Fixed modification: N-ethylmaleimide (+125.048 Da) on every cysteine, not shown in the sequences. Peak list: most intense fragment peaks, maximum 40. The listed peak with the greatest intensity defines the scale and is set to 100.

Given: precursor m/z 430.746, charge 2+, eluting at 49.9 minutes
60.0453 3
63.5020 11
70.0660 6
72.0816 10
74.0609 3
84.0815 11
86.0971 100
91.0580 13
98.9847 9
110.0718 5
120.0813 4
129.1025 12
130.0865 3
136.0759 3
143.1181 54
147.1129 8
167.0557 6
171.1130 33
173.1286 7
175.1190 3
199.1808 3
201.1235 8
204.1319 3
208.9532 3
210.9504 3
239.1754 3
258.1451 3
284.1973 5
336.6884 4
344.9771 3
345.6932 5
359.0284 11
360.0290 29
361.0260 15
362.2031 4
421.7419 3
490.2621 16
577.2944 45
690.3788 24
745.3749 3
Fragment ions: 147.1129 is y1; 362.2031 is y3; 490.2621 is y5; 577.2944 is y6; 690.3788 is y7; 345.6932 is y7 2+; 171.1130 is b2; 284.1973 is b3; 129.1025 is y1-H2O; 130.0865 is y1-NH3; 258.1451 is y2-NH3; 336.6884 is y7-H2O 2+; 143.1181 is a2; 421.7419 is prec-H2O 2+; 173.1286 is int(LS-CO); 201.1235 is int(LS); 60.0453 is imm S; 84.0815 is imm K-NH3; 86.0971 is imm L/I
Best hit: GLLSGASQK
How sure: 99%
Alternative assignments: n/a
Modifications: none
Molecular formula: C36H65N11O13
Calculated monoisotopic mass: 859.4763 Da
Explained intensity: 70%
Species: Drosophila melanogaster
Residues the ladder does not order: G1-L2, G5-A6, S7-Q8

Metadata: The sample material stems from Drosophila melanogaster. Protease used: trypsin. The measurements used Q Exactive Plus as the mass spectrometer and HCD for fragmentation.